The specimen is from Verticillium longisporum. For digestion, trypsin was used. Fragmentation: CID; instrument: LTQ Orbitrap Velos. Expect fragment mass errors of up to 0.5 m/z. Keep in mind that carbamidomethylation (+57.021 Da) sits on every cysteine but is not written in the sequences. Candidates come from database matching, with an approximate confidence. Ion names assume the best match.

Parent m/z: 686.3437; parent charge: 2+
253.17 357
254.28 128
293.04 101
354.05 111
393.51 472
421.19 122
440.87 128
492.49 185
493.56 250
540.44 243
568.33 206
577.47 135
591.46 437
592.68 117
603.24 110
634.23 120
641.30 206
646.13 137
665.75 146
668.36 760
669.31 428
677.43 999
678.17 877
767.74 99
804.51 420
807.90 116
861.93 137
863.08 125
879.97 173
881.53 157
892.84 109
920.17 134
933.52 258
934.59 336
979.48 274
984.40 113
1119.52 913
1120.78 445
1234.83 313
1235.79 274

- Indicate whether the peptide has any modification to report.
  No modification to report.

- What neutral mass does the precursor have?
  Neutral mass: 1370.673 Da; formula: (m/z − 1.00728) × 2.

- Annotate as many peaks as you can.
  y3 +FAR: 393.51
y4 +V: 492.49
y5 +V: 591.46
y7 +NV: 804.51
y8 +E: 933.52
y9 +W: 1119.52
y10 +D: 1234.83
b2 +HD: 253.17
b4 +WE: 568.33
b7²⁺ +NVV: 440.87
b8 +V: 979.48
b3-H2O: 421.19
precursor-H2O²⁺: 677.43
y10+i: 1235.79

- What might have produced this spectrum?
  HDWENVVVFAR
Confidence: 99%
Also possible: none in contention

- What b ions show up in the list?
  b2, b4, b7 and b8.